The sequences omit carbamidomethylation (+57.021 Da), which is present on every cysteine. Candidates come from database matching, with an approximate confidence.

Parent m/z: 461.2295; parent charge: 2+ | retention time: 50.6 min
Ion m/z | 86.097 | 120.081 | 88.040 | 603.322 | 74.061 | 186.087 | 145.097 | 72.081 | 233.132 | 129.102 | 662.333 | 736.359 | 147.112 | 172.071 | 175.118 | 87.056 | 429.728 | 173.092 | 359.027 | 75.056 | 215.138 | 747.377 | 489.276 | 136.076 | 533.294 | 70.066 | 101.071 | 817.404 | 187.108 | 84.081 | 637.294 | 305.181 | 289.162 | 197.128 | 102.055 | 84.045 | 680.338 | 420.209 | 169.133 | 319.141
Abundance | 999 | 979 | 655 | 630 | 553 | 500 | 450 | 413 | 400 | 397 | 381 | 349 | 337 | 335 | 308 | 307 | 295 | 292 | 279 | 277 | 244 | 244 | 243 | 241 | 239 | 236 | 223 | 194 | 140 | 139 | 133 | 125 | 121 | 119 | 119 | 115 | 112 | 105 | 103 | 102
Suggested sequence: NGFNSINR
ID confidence: 0.95
Precursor error: -2.1 ppm; Cleavages seen: 5 of 7; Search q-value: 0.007; Precursor neutral mass: 920.444 Da; Order not fixed by the main ion series: N1-G2, S5-I6
Assignments:
* 86.097 = immonium L/I
* 87.056 = a1
* 120.081 = immonium F
* 172.071 = b2
* 175.118 = y1
* 289.162 = y2
* 319.141 = b3
* 489.276 = y4
* 603.322 = y5

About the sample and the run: Log-phase biomass pooled from duplicate cultures; SDS/HEPES lysis, DTT/iodoacetamide, magnetic bead (SP3-like) cleanup, overnight trypsin digestion; reverse-phase LC-MS/MS on a Q Exactive, technical triplicate injections, spectral counting. Recorded for this sample: organism: Thalassiosira pseudonana; strain: CCMP1335; material: whole cells; treatment: zinc added (no cobalt); time: log phase; medium: EDTA-buffered trace metal seawater medium. The protease used was trypsin. The peptides were measured on Q Exactive.